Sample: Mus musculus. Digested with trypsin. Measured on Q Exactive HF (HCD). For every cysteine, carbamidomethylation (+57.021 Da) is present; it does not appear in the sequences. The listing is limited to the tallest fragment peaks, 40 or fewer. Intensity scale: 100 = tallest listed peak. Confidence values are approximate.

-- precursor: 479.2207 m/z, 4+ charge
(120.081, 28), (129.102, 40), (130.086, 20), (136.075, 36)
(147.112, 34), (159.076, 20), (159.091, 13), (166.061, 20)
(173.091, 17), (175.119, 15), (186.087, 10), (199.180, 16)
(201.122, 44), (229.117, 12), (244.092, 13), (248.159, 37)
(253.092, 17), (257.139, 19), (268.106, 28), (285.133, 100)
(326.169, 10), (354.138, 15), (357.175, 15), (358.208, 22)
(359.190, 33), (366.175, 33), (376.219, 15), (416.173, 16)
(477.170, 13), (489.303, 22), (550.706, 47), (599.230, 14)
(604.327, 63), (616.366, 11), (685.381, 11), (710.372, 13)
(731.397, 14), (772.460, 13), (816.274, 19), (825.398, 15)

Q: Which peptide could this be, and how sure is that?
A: FHMDSETHDPIDLQTK (secure, 99%)

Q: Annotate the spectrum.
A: F immonium = 120.081, y1-H2O = 129.102, y1-NH3 = 130.086, y1 = 147.112, int. ID-CO = 201.122, int. ID = 229.117, y2 = 248.159, int. HD = 253.092, a2 = 257.139, b2 = 285.133, int. DPI = 326.169, int. THD = 354.138, int. DLQ = 357.175, y3-H2O = 358.208, y3-NH3 = 359.190, y3 = 376.219, b3 = 416.173, y4 = 489.303, b9++ = 550.706, b10++ = 599.230, y5 = 604.327

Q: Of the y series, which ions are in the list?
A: y1, y2, y3, y4 and y5.

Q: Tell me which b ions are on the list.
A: b2, b3, b9 and b10.